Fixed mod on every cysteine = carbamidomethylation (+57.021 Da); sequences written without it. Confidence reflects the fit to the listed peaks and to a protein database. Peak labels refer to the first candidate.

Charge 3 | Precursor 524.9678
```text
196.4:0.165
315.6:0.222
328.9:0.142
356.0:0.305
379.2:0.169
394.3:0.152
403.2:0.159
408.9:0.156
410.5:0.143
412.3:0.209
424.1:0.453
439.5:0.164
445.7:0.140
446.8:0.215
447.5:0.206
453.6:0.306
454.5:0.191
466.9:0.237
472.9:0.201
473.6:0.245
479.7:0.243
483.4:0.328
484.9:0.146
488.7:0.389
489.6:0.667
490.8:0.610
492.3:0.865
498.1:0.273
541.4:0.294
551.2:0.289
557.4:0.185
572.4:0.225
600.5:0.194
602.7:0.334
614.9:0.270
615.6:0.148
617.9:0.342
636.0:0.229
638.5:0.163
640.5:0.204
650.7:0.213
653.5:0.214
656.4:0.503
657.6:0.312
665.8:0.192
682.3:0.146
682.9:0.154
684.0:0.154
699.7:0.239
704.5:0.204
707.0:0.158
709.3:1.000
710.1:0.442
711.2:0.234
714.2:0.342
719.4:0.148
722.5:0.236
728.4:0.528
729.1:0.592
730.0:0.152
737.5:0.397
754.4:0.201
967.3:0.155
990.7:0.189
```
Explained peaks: y3+ 403.2 | y6+ 656.4 | y7++ 379.2 | y10++ 551.2 | y11++ 614.9 | y11+++ 410.5 | y12++ 665.8 | y13++ 709.3 | y14++ 737.5 | b6+ 572.4 | b8++ 408.9 | b14++ 714.2 | y6-H2O+ 638.5
Best match: VGSTKVPM(+15.99)TPGVKQK - 0.99
Modifications: oxidation on M8
Elemental formula: C68H121N19O21S
Precursor error: +7.0 ppm
Bonds covered: 10 of 14
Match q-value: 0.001
Species: Mus musculus
Precursor neutral mass: 1571.882 Da
Stretches of unproven order: P7-M8, P10-V12, K13-Q14

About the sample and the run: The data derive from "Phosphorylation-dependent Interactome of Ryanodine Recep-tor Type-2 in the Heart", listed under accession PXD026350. The material is from Mus musculus. The study maps proteins that bind the cardiac ryanodine receptor RyR2 in mouse ventricles and asks how phosphorylation at serine 2814 changes these interactions. Wild-type ventricular lysates were pulled down with anti-RyR2 antibody, IgG isotype control or beads only. Parallel anti-RyR2 pull-downs were done from wild-type, S2814A (non-phosphorylatable) and S2814D (phosphomimetic) knock-in mice. The sample: material: heart ventricle lysate. Peptides were generated by digestion with trypsin. The instrument in this experiment was LTQ Orbitrap Discovery; ions were fragmented by CID. Low-resolution MS/MS; allow 0.5 m/z on fragment masses.